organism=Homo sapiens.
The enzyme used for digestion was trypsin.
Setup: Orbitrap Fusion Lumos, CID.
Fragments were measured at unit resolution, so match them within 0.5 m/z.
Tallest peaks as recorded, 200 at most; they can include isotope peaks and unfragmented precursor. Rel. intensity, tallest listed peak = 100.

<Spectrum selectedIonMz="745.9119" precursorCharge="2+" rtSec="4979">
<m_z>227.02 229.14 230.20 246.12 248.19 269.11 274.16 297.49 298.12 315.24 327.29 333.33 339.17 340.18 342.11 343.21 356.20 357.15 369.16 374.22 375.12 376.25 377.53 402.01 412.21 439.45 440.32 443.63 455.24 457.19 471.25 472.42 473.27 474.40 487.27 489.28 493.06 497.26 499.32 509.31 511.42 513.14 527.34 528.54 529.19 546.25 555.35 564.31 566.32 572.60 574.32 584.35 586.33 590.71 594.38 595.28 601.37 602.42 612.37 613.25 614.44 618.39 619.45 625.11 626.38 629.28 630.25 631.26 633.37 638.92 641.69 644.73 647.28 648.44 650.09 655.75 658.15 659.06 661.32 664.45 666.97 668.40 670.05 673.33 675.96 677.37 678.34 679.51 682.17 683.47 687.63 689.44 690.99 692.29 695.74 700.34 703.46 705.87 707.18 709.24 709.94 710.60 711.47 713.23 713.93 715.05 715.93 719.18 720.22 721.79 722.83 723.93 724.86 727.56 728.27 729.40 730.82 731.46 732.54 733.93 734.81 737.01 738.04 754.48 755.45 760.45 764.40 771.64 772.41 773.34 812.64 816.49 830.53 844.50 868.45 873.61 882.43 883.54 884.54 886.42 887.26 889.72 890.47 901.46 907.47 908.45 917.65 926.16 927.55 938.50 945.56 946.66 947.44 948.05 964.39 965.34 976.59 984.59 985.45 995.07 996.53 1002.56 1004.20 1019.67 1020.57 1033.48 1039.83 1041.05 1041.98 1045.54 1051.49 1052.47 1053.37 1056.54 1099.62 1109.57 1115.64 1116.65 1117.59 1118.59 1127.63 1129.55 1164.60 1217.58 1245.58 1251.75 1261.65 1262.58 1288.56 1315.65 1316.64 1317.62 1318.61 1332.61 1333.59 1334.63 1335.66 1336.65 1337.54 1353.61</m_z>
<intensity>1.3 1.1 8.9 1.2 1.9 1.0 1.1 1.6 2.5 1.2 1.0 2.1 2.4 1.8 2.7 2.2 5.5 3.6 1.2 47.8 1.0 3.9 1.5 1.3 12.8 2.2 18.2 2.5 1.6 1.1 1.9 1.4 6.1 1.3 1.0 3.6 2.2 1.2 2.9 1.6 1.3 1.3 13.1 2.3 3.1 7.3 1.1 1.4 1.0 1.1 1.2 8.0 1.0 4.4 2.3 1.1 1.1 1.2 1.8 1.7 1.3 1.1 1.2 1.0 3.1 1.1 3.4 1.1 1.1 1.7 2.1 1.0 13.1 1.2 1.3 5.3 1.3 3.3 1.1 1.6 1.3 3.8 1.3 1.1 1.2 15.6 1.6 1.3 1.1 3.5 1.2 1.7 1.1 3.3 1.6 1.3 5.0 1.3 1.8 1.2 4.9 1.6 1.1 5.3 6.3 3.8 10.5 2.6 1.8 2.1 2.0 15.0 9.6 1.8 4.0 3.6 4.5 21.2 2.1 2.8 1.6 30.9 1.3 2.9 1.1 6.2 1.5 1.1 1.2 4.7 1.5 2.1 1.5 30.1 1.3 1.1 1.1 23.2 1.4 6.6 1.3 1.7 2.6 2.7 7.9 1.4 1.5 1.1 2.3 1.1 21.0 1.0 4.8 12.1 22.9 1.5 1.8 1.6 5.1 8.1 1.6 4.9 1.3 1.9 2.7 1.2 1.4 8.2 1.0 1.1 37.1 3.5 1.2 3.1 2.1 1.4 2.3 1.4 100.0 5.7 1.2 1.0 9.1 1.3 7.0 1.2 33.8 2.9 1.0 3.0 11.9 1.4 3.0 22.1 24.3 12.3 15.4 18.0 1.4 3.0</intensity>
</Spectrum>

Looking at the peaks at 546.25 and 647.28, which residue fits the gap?
The gap is 101.03, which matches threonine (T), residue mass 101.05.

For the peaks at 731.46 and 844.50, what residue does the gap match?
gap=113.04; residue=leucine or isoleucine (L/I); residue mass=113.08

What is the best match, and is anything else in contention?
[+229.1629]-PISGFITGDQAR, probability 0.99

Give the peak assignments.
b(9) 1117.59, y(3) 374.22, y(10) 1051.49, prec-H2O²⁺ 737.01, b(6) 844.50, y(9) 964.39, b(5) 731.46, b(7) 945.56, b(2) 440.32, b(3) 527.34, y(6) 647.28, a(2) 412.21, b(11) 1316.64, y(11) 1164.60, b(4) 584.35, y(8) 907.47, y(5) 546.25, b(10) 1245.58, y(7) 760.45, b(9) iso1 1118.59, y(3)-H2O 356.20, a(5) 703.46, b(8) 1002.56, y(9)-NH3 947.44, y(4) 489.28, y(10) iso1 1052.47, y(6)-NH3 630.25, y(5)-NH3 529.19, a(3) 499.32, y(8)-NH3 890.47, b(7)-H2O 927.55, a(6) 816.49, b(9)-H2O 1099.62, b(5) iso1 732.54, y(9) iso1 965.34, y(8) iso1 908.45, b(11) iso1 1317.62, y(6) iso1 648.44, y(6)-NH3 iso1 631.26, y(3) iso1 375.12, b(7) iso1 946.66

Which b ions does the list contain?
b2, b3, b4, b5, b6, b7, b8, b9, b10 and b11.

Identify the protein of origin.
Intersectin-1 (ITSN1, Q15811), residues 34 to 45.

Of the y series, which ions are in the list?
y3, y4, y5, y6, y7, y8, y9, y10 and y11.